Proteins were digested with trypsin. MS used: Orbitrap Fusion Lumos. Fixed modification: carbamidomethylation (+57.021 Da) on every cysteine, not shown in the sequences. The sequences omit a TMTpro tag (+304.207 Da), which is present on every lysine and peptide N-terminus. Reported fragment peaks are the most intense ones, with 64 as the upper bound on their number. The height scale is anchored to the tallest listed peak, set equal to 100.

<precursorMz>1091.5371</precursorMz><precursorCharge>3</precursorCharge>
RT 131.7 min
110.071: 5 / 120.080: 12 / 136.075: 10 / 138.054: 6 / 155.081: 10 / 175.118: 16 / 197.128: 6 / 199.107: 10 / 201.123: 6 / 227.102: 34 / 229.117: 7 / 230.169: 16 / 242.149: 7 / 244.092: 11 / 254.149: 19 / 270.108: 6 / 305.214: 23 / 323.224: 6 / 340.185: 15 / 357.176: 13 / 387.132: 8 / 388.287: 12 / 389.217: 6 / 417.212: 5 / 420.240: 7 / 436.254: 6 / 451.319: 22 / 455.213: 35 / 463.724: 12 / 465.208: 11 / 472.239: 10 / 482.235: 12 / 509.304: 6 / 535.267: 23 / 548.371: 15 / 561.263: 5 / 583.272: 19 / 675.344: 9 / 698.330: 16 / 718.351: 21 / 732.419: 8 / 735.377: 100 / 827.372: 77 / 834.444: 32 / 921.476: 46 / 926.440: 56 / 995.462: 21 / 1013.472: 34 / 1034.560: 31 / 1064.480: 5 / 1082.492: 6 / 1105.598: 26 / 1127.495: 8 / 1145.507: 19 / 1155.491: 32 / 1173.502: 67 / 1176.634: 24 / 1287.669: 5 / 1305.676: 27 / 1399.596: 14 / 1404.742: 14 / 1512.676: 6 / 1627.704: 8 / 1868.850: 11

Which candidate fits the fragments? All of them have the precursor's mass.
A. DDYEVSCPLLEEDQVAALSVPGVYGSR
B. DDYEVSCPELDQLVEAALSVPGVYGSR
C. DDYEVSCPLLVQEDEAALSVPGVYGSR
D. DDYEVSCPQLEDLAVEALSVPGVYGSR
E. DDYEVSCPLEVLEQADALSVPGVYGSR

DDYEVSCPELDQLVEAALSVPGVYGSR, listed as B.

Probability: 99%
Peak annotations:
175.118,y1
482.235,y4
735.377,y7
834.444,y8
921.476,y9
1034.560,y10
1105.598,y11
1176.634,y12
1305.676,y13
1404.742,y14
420.240,b1
535.267,b2
698.330,b3
827.372,b4
926.440,b5
1013.472,b6
1173.502,b7
1399.596,b9
1512.676,b10
1627.704,b11
1868.850,b13
465.208,y4-NH3
718.351,y7-NH3
1287.669,y13-H2O
995.462,b6-H2O
1155.491,b7-H2O
1145.507,a7
155.081,internal-PG
197.128,internal-VP
199.107,internal-PE-CO
201.123,internal-LS
227.102,internal-PE
229.117,internal-EV
242.149,internal-QL
244.092,internal-DQ
254.149,internal-VPG
340.185,internal-PEL
357.176,internal-LDQ
387.132,internal-CPE
417.212,internal-PGVY
455.213,internal-PELD
561.263,internal-PGVYGS
583.272,internal-PELDQ
136.075,immonium Y
305.214,tag ion